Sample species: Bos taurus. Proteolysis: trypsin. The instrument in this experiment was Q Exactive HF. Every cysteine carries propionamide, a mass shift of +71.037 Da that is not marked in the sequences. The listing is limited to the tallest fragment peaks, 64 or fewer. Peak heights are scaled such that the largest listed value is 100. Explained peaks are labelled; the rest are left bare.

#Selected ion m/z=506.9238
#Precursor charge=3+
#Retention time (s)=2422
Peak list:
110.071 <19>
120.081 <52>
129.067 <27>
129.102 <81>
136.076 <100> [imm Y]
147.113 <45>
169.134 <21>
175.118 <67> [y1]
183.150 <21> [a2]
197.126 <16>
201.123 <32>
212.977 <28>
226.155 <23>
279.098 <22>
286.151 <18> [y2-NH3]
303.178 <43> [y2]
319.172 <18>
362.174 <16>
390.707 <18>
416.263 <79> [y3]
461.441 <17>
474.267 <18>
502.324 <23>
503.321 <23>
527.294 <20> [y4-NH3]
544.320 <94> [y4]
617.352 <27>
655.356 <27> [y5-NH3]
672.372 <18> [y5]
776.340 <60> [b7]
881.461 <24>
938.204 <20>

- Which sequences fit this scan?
  1) LPYTEGDAQQLQR, 0.99